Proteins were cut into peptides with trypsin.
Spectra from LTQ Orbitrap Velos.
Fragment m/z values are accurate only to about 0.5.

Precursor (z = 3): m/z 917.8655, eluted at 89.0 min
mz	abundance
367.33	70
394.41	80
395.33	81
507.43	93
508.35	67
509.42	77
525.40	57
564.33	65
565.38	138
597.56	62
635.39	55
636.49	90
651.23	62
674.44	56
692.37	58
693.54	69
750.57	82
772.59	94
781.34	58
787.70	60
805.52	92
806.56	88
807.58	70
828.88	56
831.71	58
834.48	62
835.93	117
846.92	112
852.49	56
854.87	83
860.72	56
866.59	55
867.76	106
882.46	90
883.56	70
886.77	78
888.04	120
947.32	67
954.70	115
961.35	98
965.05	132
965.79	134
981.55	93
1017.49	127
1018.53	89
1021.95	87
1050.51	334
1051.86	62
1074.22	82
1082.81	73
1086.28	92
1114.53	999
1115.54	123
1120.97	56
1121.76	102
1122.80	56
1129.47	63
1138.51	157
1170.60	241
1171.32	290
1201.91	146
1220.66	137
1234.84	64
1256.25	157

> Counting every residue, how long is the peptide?
28 amino acid residues.

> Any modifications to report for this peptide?
Negative.

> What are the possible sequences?
QLAVLGAGLMGAGIAQVSVDKGLQTILK
Reliability: confident

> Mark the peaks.
394.41 -> b4-H2O+, 395.33 -> b4-NH3+, 507.43 -> b5-H2O+, 525.40 -> b5+, 565.38 -> b6-NH3+, 635.39 -> b7-H2O+, 636.49 -> b7-NH3+, 651.23 -> y12++, 693.54 -> b8-NH3+, 750.57 -> y14++, 772.59 -> y7+, 805.52 -> b9-H2O+, 835.93 -> y16++, 954.70 -> b10+, 965.05 -> y19++, 1021.95 -> y20++, 1050.51 -> y21++, 1082.81 -> b12+, 1114.53 -> y23++, 1121.76 -> b13-H2O+, 1122.80 -> b13-H2O+ iso1, 1170.60 -> y24++, 1201.91 -> y11+, 1220.66 -> y25++, 1234.84 -> b14-H2O+

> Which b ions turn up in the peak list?
b5, b10 and b12.